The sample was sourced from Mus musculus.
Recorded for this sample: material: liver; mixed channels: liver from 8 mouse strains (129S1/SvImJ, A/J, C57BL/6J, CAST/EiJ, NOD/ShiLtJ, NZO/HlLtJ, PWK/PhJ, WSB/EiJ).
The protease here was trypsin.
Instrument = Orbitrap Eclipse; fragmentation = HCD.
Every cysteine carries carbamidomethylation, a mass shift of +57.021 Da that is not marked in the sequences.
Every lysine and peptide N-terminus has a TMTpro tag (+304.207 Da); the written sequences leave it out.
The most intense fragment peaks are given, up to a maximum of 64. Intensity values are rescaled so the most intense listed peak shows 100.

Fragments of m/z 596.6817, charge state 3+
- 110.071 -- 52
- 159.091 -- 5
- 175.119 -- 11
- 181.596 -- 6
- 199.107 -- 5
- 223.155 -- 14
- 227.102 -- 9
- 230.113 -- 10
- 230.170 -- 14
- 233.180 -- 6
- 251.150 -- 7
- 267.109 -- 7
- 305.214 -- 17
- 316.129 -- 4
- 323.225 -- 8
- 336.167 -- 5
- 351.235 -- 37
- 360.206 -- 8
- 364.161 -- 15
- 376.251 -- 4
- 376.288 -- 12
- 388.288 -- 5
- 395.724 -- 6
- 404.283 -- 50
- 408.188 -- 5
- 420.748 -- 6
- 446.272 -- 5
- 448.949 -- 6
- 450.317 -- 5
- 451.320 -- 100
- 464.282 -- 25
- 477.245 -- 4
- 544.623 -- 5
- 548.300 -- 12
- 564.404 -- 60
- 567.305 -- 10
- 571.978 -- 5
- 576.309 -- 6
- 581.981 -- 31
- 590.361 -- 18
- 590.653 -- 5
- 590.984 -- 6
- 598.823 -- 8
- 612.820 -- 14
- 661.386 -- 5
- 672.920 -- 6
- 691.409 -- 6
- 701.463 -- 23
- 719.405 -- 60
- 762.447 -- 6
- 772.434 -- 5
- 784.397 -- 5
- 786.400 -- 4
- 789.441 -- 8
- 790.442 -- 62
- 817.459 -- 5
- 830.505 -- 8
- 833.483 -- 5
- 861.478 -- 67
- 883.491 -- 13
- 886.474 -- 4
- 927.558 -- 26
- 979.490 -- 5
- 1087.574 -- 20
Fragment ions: 451.320: y_1 | 564.404: y_2 | 701.463: y_3 | 351.235: y_3++ | 830.505: y_4 | 927.558: y_5 | 464.282: y_5++ | 404.283: b_1 | 590.361: b_2 | 719.405: b_3 | 790.442: b_4 | 861.478: b_5 | 1087.574: b_7 | 612.820: b_8++ | 772.434: b_4-H2O | 376.288: a_1 | 691.409: a_3 | 762.447: a_4 | 833.483: a_5 | 199.107: internal PE-CO | 223.155: internal HI-CO | 227.102: internal PE | 251.150: internal HI | 267.109: internal EH | 316.129: internal WE | 364.161: internal PEH | 477.245: internal PEHI | 110.071: imm H | 159.091: imm W | 305.214: intact tag
Suggested sequence: VWEAAPEHIK
Match confidence: confident, 99%
Share of listed intensity explained: 75%; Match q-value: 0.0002; Protein match: 17-beta-hydroxysteroid dehydrogenase type 6 (Hsd17b6, Q9R092); Position in protein: 226-235; Order not shown by the fragments: none